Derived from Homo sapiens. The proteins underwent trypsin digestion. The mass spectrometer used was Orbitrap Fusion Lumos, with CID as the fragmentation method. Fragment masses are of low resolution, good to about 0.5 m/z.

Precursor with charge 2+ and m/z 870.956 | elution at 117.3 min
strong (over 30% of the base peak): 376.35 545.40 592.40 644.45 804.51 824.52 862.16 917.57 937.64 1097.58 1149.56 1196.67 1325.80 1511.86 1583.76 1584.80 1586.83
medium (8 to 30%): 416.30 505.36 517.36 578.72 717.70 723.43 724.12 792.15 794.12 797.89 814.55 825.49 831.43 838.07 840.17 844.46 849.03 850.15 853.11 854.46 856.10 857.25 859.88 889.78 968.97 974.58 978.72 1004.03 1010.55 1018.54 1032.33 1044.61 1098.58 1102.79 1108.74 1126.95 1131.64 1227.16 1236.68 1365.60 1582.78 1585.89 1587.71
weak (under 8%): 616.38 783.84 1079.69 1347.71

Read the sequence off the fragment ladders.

The precursor at m/z 870.956 with charge 2+ has a neutral mass of 1739.897 Da.

y-ion ladder, read starting at the C-terminus, from H2O plus a proton (19.018):
y1 376.35: +357.33 = K(+229.16)
y2 505.36: +129.01 = E
y3 592.40: +87.04 = S
y4 723.43: +131.03 = M
y5 824.52: +101.09 = T
y6 937.64: +113.12 = L/I
y7 1097.58: +159.94 = C(+57.02)
y8 1196.67: +99.09 = V
y9 1325.80: +129.13 = E
From the final y ion to the whole peptide (MH+): 415.10 = W with the terminal +229.16

b series, reading in from the N-terminus, initial value a proton (1.007):
b1 416.30: +415.29 = W with the terminal +229.16
b2 545.40: +129.10 = E
b3 644.45: +99.05 = V
b4 804.51: +160.06 = C(+57.02)
b5 917.57: +113.06 = L/I
b6 1018.54: +100.97 = T
b7 1149.56: +131.02 = M
b8 1236.68: +87.12 = S
b9 1365.60: +128.92 = E
Last b ion to MH+ minus water: 357.29 = K(+229.16)

Match: (+229.16)-WEVC(+57.02)LTMSEK(+229.16), calculated mass 1739.899 Da. Caveat: nothing in these steps tells L from I.

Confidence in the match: 0.99
Labelled peaks: y1 (376.35); b1 (416.30); y2 (505.36); a2 (517.36); b2 (545.40); y3 (592.40); a3 (616.38); b3 (644.45); y4 (723.43); b4 (804.51); y5 (824.52); y5 13C (825.49); precursor-H2O^2 (862.16); b5 (917.57); y6 (937.64); b6 (1018.54); y7-H2O (1079.69); y7 (1097.58); y7 13C (1098.58); b7-H2O (1131.64); b7 (1149.56); y8 (1196.67); b8 (1236.68); y9 (1325.80); b9-H2O (1347.71); b9 (1365.60)